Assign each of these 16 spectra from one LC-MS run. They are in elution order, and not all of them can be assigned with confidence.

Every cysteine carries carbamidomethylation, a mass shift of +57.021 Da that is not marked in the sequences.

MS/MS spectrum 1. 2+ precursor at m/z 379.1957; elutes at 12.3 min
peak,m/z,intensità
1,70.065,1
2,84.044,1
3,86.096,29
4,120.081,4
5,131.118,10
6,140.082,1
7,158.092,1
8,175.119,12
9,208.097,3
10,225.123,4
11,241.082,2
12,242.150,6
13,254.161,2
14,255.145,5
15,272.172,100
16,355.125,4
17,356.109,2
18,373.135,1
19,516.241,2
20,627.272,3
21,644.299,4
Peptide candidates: unassigned

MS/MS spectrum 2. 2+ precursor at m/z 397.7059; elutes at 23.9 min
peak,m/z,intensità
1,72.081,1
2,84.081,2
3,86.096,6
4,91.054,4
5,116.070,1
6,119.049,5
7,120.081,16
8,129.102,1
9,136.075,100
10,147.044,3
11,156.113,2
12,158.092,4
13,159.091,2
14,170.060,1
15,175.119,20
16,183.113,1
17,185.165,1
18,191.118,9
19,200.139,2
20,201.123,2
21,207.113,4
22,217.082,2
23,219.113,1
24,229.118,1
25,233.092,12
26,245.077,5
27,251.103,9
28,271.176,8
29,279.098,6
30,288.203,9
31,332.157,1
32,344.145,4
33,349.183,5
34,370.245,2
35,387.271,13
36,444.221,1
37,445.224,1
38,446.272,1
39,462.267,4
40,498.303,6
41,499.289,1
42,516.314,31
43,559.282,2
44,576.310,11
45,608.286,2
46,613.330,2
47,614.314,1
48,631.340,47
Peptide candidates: no peptide assigned

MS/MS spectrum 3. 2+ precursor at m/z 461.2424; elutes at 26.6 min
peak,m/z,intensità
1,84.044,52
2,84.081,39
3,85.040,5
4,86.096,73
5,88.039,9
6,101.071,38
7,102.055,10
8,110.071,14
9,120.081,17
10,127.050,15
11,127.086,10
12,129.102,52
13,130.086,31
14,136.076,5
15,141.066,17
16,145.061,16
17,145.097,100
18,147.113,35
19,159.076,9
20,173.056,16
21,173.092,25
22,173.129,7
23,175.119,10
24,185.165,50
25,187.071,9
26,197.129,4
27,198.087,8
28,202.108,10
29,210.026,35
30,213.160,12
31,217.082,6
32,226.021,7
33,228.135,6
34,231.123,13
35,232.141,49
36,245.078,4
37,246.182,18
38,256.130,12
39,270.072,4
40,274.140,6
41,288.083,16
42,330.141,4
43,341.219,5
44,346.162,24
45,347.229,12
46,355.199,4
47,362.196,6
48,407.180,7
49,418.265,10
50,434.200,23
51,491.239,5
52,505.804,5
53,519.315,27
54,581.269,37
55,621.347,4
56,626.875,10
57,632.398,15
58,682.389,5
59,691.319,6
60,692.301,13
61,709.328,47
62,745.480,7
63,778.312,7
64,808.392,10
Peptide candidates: not identified
Part of the spectrum fits: TADGDEGGKHQLITATVK [z=4] - y1 at 147.113 | b2 at 173.092 | y2 at 246.182 | y3 at 347.229 | y4 at 418.265 | y5 at 519.315 | y6 at 632.398 | y7 at 745.480

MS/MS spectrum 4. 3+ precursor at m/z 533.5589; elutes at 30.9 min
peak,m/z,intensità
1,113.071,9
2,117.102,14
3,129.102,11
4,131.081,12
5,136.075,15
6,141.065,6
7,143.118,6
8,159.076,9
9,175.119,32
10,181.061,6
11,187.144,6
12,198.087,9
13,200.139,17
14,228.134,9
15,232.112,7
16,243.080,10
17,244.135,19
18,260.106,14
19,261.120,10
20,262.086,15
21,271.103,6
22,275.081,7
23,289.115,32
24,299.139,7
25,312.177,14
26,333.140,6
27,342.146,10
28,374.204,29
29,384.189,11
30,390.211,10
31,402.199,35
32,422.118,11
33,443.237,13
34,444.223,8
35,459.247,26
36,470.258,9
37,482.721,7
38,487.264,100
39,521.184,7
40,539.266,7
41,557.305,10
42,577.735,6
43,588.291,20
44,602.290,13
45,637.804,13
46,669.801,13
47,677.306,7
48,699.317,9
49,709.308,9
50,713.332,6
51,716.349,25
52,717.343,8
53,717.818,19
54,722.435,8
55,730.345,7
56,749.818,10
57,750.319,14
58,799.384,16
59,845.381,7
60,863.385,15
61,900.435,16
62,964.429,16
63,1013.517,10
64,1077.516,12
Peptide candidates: unknown
Part of the spectrum fits: VCNM(+15.99)LTM(+15.99)QEFHR [z=3] - y1 at 175.119 | b2 at 260.106 | y2 at 312.177 | y3 at 459.247 | b4 at 521.184 | y4 at 588.291 | y5 at 716.349 | y6 at 863.385 | y7 at 964.429 | y8 at 1077.516

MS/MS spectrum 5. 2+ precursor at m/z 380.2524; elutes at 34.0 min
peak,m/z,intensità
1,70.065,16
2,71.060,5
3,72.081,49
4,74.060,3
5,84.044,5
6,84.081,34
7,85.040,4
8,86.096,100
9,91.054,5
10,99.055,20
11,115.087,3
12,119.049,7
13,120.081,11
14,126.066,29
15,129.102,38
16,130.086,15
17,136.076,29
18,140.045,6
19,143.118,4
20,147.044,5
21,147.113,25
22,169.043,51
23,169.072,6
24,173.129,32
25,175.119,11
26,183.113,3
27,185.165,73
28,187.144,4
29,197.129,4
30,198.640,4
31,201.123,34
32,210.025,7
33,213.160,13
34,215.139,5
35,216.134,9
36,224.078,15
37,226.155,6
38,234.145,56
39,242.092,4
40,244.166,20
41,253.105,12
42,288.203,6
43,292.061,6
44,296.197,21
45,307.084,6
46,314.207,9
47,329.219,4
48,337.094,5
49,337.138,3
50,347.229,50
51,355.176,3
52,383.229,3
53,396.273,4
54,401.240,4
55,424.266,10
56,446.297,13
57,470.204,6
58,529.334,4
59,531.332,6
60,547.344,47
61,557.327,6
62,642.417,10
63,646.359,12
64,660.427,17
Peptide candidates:
1) VLTVLSK - probable
Mods: none | Precursor mass error: +0.1 ppm | Intensity explained: 64% | Cleavages seen: 6 of 6 | Stretches of unproven order: none
Fragment assignments: y1 at 147.113 | y2 at 234.145 | y3 at 347.229 | y4 at 446.297 | y5 at 547.344 | y6 at 660.427 | b2 at 213.160 | b3 at 314.207 | y1-H2O at 129.102 | y1-NH3 at 130.086 | y2-H2O at 216.134 | y3-H2O at 329.219 | y4-NH3++ at 215.139 | y5-H2O at 529.334 | y6-H2O at 642.417 | b3-H2O at 296.197 | a2 at 185.165 | int(TV-CO) at 173.129 | int(TV-H2O) at 183.113 | int(TV) at 201.123 | int(TVLS) at 401.240 | V immonium at 72.081 | T immonium at 74.060 | K-NH3 immonium at 84.081 | L/I immonium at 86.096

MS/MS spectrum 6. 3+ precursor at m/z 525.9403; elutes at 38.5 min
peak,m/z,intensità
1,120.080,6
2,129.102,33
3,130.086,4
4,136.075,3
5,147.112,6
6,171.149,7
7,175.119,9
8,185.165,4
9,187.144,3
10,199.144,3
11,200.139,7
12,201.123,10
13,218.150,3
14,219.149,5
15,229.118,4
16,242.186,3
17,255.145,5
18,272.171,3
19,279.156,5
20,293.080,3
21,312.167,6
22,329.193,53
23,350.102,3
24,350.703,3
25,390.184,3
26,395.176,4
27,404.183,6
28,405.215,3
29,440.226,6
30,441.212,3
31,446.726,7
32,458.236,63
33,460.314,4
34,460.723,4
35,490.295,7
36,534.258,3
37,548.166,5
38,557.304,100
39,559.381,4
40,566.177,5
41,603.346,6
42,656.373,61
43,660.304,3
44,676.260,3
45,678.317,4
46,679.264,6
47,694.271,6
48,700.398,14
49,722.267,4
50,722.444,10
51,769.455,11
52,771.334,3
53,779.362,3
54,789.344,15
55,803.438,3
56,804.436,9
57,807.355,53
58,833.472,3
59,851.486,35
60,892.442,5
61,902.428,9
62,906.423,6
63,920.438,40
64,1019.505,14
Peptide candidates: none found

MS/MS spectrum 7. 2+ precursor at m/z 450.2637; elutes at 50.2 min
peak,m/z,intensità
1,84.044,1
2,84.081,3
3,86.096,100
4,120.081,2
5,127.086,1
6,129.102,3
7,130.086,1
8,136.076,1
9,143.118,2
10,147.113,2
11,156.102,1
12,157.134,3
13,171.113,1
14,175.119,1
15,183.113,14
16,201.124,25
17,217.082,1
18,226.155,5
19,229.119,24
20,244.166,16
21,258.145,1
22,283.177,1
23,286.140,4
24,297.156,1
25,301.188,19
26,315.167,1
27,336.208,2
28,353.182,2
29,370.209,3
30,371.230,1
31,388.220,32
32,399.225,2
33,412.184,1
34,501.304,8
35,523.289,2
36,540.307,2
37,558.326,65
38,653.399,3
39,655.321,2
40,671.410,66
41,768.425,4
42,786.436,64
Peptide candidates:
1) DIINSLPK - uncertain
Fragment assignments: y1 at 147.113 | y2 at 244.166 | y5 at 558.326 | y6 at 671.410 | y6++ at 336.208 | b2 at 229.119 | y1-H2O at 129.102 | y1-NH3 at 130.086 | y2-H2O at 226.155 | y6-H2O at 653.399 | a2 at 201.124 | int(INS-H2O) at 297.156 | int(INS) at 315.167 | K-NH3 immonium at 84.081 | L/I immonium at 86.096

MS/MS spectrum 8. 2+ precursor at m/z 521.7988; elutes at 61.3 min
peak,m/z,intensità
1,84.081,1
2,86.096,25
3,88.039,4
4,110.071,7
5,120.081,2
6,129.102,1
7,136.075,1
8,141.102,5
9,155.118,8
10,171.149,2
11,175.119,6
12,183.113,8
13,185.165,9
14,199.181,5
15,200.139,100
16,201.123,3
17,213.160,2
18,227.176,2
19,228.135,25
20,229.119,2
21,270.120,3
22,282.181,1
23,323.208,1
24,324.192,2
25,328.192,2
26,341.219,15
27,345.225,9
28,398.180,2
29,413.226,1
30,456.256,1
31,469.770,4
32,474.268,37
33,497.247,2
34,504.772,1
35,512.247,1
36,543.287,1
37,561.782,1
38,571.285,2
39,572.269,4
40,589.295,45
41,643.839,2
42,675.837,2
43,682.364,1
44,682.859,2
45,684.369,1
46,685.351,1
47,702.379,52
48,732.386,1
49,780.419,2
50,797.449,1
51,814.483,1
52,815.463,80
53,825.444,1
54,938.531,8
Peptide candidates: unknown

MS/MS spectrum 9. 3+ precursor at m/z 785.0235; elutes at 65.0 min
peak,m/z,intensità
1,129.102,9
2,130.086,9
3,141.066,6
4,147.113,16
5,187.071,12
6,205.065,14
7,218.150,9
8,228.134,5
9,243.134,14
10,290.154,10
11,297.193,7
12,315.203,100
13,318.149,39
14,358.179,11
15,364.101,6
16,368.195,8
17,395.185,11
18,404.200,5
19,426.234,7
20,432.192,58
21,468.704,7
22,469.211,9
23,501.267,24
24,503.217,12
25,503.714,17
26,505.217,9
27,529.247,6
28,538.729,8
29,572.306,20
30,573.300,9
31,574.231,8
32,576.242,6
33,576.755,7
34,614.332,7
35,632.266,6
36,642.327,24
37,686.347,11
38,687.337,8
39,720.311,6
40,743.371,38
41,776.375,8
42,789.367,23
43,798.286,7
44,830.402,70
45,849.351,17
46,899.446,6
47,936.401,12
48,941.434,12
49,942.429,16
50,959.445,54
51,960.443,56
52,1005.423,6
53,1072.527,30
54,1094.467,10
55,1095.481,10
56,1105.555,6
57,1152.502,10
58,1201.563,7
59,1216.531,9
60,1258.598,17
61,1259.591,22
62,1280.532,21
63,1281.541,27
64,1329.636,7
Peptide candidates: unassigned

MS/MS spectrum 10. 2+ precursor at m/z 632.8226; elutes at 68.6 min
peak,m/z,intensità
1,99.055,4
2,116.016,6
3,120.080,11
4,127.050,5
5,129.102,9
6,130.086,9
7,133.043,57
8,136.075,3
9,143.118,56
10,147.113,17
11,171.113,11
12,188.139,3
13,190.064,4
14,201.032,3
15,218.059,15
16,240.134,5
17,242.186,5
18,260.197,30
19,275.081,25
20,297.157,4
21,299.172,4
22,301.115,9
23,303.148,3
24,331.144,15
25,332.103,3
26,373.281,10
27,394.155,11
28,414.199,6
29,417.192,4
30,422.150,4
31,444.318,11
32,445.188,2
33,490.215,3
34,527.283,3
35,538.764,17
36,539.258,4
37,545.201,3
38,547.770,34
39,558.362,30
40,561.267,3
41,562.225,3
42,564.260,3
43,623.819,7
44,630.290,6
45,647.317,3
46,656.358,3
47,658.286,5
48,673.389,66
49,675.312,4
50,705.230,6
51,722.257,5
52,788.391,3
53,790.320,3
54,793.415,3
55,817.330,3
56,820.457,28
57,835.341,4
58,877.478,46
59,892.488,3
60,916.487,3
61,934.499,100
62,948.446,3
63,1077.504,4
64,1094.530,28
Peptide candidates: unidentified

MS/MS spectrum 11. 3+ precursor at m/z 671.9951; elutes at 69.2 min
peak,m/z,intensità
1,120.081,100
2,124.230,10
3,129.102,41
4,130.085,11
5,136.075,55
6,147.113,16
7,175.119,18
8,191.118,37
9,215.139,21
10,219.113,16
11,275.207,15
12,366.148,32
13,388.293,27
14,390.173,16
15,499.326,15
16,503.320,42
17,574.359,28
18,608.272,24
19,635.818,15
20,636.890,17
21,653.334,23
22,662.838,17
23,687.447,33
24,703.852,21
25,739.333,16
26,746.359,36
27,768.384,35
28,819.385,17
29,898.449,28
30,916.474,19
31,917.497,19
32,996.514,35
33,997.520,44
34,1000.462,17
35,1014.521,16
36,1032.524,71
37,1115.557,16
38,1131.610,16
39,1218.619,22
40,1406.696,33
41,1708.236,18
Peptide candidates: none found

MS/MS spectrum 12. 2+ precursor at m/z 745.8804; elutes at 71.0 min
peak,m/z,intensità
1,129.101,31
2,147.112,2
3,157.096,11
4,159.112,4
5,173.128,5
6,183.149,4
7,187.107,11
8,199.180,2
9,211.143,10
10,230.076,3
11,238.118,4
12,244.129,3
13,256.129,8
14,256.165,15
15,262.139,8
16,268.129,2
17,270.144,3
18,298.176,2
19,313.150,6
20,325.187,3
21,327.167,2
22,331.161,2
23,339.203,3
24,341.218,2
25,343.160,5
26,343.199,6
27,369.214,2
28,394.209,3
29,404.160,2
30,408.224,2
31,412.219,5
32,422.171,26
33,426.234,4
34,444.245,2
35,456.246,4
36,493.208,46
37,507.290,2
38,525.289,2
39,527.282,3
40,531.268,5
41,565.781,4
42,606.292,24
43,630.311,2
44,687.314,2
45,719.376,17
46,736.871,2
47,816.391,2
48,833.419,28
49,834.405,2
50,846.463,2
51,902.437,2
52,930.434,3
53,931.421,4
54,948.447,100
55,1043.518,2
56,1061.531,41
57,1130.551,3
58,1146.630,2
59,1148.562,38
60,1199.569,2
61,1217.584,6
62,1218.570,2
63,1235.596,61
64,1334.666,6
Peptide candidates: unidentified

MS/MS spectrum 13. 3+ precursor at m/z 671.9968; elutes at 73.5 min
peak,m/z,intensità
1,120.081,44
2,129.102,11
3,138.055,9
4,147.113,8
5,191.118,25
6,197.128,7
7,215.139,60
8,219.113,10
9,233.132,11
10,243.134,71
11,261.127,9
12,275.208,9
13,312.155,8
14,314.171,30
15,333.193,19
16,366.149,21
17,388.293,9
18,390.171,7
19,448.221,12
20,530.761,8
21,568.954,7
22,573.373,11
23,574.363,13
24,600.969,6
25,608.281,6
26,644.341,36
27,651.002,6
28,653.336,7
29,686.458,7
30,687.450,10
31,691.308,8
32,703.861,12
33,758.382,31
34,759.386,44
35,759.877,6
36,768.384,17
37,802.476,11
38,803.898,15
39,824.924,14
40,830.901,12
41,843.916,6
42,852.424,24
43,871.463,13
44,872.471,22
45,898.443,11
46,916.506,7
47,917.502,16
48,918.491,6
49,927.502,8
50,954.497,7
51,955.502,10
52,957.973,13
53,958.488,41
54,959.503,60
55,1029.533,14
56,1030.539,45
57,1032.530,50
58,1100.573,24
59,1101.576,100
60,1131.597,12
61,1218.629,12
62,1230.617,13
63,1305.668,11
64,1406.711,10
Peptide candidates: unknown
Part of the spectrum fits: LEAASINPVDWK [z=2] - y1 at 147.113 | b2 at 243.134 | b3 at 314.171 | y2 at 333.193 | y3 at 448.221 | y5 at 644.341 | y6 at 758.382 | y7 at 871.463 | y9 at 1029.533 | y10 at 1100.573

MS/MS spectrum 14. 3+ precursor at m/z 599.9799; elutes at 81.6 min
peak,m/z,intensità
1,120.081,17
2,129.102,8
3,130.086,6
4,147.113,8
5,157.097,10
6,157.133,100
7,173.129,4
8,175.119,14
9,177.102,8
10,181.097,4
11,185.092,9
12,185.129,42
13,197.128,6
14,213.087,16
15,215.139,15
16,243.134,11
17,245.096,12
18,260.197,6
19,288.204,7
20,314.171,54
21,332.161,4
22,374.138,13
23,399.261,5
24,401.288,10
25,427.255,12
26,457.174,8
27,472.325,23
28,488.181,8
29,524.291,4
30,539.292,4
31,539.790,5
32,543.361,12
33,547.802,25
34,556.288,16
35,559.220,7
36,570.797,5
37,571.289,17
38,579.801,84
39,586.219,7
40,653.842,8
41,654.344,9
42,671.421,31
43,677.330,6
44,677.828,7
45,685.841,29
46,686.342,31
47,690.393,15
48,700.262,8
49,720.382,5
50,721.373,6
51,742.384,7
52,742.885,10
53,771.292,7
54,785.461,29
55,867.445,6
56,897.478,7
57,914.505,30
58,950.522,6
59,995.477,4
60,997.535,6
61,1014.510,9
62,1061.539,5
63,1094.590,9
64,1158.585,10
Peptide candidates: no confident match
Part of the spectrum fits: AIELPDPM(+15.99)ENAGAALIR [z=3] - y1 at 175.119 | b2 at 185.129 | y2 at 288.204 | b3 at 314.171 | y3 at 401.288 | b4 at 427.255 | y4 at 472.325 | y5 at 543.361 | y7 at 671.421 | y8 at 785.461 | y9 at 914.505 | y10 at 1061.539

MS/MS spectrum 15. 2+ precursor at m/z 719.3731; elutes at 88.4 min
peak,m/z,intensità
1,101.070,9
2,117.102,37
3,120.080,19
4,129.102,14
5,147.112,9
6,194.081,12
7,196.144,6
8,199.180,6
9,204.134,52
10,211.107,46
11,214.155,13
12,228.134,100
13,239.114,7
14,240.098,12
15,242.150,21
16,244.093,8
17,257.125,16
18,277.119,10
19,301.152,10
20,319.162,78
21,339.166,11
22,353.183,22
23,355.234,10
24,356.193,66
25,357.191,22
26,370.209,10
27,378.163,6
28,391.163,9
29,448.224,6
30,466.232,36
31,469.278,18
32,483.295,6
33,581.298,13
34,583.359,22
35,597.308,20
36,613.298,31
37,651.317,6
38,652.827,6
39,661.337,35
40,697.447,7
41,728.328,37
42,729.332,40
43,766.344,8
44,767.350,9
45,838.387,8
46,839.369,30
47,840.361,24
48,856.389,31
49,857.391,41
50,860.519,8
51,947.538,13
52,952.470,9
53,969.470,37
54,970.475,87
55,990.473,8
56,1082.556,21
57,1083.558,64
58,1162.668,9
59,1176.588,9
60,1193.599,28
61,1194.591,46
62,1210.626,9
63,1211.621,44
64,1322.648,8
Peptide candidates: no confident match

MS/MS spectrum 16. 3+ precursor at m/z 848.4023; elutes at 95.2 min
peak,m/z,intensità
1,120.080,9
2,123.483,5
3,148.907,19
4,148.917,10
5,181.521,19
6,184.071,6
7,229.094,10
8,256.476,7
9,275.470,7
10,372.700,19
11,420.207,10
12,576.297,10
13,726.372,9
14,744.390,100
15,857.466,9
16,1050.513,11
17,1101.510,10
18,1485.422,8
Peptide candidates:
1) NNAGFPHNVVFDEDEIPAGVDASK isolated at M+1 - probable
Mods: none | Intensity explained: 67% | Cleavages seen: 6 of 23 | Stretches of unproven order: A3-V10, F11-E15, P17-A18, G19-V20, D21-K24
Fragment assignments: y4 at 420.207 | y6 at 576.297 | y8 at 744.390 | y8++ at 372.700 | y9 at 857.466 | b2 at 229.094 | b10 at 1050.513 | y8-H2O at 726.372 | F immonium at 120.080

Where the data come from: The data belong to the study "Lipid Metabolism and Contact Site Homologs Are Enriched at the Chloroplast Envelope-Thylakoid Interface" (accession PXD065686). Species: Lathyrus oleraceus. Sample conditions: material: chloroplast membrane fraction; extract: sucrose gradient membrane fraction, in-gel tryptic digest. Proteins were proteolysed with trypsin. Acquisition instrument: Orbitrap Eclipse.